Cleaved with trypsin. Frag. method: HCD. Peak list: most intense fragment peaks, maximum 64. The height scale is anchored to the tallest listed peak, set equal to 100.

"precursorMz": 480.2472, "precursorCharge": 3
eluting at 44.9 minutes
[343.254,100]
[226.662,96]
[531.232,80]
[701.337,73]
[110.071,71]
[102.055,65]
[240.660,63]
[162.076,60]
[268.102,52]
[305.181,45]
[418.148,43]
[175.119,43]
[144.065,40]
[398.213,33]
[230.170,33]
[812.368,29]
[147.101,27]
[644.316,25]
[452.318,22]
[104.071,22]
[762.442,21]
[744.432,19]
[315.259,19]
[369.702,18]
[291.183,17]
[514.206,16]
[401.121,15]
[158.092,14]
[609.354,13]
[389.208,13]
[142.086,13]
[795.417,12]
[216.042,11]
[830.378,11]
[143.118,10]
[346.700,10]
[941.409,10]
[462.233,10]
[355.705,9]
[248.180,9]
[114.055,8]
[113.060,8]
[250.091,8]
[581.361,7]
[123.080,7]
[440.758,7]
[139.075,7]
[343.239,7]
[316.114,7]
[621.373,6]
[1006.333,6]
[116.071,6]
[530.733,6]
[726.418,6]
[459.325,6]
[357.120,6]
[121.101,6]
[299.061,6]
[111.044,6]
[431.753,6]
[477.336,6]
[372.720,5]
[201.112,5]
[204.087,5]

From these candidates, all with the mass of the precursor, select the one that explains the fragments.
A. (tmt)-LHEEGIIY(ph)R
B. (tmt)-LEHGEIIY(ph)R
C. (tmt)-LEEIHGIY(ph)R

A.

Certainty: 99%
Peak annotations: 343.254: b1, 531.232: y3, 701.337: y5, 110.071: imm. H, 102.055: imm. E, 240.660: b2++, 305.181: b3++, 418.148: y2, 175.119: y1, 398.213: b5++, 230.170: tag ion, 812.368: y6-H2O, 644.316: y4, 452.318: a2, 315.259: a1, 369.702: b4++, 514.206: y3-NH3, 401.121: y2-NH3, 158.092: y1-NH3, 609.354: b3, 389.208: b5-H2O++, 795.417: b5, 216.042: imm. Y(ph), 830.378: y6, 941.409: y7-H2O, 581.361: a3, 316.114: internal EEG, 357.120: internal IY(ph)